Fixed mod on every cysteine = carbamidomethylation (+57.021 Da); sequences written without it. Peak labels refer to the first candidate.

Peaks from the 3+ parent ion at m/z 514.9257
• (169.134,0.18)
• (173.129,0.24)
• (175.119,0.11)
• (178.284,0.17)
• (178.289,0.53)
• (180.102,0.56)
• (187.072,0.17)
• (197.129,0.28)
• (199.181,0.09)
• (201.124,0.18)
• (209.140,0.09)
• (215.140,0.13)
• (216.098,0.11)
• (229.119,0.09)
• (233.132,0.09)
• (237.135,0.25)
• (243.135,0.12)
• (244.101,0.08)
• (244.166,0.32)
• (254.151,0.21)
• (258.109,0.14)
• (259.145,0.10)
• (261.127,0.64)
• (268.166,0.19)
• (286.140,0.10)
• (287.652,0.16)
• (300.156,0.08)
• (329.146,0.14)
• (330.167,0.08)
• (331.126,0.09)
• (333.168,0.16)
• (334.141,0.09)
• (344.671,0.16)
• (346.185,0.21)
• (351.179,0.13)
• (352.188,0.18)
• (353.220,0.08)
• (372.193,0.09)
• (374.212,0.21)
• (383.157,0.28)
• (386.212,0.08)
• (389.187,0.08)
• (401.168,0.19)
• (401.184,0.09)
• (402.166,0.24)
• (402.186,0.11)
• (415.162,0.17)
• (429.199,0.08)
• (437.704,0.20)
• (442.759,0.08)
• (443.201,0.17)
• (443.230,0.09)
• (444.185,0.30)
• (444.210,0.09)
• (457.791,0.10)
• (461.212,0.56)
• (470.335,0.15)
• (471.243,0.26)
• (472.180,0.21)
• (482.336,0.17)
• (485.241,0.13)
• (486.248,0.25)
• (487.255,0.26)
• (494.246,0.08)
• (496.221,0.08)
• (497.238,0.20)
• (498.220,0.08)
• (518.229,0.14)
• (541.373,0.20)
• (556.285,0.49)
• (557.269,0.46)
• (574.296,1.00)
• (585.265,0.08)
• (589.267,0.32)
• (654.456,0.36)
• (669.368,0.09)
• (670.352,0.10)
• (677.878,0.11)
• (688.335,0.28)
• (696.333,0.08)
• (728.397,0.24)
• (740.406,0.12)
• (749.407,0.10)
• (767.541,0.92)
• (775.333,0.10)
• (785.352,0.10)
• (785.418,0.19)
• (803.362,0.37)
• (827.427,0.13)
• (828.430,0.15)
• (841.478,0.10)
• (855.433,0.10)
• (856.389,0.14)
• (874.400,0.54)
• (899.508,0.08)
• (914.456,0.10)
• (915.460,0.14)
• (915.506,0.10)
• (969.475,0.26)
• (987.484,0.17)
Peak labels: no ion series assigned
Candidate sequences: no confident match

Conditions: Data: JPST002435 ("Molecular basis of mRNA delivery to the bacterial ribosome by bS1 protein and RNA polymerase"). The sample material stems from Escherichia coli. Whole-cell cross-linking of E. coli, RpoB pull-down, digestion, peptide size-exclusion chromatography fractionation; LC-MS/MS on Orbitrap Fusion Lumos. Digestion protease: trypsin. Spectra were recorded on Orbitrap Fusion Lumos using HCD fragmentation.